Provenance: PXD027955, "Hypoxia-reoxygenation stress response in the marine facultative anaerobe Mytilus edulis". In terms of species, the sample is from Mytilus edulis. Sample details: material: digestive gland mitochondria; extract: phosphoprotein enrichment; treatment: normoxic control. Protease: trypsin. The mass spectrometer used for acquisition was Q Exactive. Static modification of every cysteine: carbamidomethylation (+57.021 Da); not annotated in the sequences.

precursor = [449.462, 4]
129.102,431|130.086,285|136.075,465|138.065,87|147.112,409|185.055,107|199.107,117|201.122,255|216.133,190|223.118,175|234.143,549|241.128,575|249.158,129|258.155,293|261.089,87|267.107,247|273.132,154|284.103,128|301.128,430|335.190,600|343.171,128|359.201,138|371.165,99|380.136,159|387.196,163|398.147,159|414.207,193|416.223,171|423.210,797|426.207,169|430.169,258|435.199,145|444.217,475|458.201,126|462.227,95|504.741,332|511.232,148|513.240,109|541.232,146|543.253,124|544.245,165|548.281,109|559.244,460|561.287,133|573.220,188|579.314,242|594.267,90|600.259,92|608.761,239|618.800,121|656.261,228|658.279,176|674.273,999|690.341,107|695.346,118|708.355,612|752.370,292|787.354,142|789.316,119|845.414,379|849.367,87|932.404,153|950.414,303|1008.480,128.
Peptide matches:
#1 TREGN[Deamidated]DLYHEMITSK, probability 0.99
Calculated mass: 1793.8254 Da | Explained intensity: 82% | Bond coverage: 12 of 14 | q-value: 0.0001 | Neutral mass: 1793.819 Da | Order not shown by the fragments: T1-R2, M11-I12
Fragment ions: b6 674.273, y7^2+ 423.210, y6 708.355, y3 335.190, b2-NH3 241.128, y2 234.143, b4 444.217, immonium Y 136.075, b5 559.244, y1-H2O 129.102, int. YH 301.128, y1 147.112, y7 845.414, y8^2+ 504.741, b8 950.414, b2 258.155, y1-NH3 130.086, int. YHE 430.169, int. HE 267.107, y5 579.314, b10^2+ 608.761, b6-H2O 656.261, y7-H2O^2+ 414.207, y2-H2O 216.133, a4 416.223, b4-H2O 426.207, b9^2+ 544.245, b3 387.196, int. HEM 398.147, int. HEM-H2O 380.136, int. YH-CO 273.132, b8-H2O 932.404, int. HEMI 511.232, b5-H2O 541.232, b7 787.354, a3 359.201, y9^2+ 561.287, int. REG 343.171, y8 1008.480, int. LYHE 543.253, y10^2+ 618.800, y6-H2O 690.341, int. EM 261.089